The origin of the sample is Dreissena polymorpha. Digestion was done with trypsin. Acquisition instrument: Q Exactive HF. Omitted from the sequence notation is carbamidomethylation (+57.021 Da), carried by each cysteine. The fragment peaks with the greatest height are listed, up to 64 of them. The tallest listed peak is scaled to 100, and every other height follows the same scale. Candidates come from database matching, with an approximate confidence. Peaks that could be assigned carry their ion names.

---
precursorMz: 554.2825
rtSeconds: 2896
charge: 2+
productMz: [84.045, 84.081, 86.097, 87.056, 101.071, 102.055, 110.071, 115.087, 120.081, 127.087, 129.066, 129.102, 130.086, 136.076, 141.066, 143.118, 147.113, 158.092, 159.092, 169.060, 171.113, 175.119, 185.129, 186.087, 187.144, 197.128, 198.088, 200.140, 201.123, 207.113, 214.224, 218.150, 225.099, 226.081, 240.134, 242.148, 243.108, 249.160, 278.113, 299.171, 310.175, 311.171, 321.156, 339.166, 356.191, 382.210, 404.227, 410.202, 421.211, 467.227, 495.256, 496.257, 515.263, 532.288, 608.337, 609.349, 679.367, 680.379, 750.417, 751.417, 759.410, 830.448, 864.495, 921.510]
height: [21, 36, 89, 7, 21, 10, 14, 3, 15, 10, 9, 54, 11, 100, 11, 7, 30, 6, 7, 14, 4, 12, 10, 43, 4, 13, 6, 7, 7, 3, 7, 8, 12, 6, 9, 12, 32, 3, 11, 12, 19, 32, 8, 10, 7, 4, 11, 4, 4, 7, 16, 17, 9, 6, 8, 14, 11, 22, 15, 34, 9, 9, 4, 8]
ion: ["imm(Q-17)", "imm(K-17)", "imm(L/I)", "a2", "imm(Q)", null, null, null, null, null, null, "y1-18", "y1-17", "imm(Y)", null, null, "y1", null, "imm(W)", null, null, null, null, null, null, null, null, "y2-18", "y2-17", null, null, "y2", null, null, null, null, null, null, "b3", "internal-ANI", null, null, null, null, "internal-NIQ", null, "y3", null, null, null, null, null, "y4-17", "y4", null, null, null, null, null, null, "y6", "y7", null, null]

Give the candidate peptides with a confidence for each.
GGYANIQWAK
How sure: 0.99
Could also be: none

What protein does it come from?
NADH dehydrogenase [ubiquinone] 1 alpha subcomplex subunit 13 (DPMN_110812, A0A9D4KDA2), residues 12 to 21.

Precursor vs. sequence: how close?
From the calculated m/z, 554.2827, an error of -0.4 ppm follows.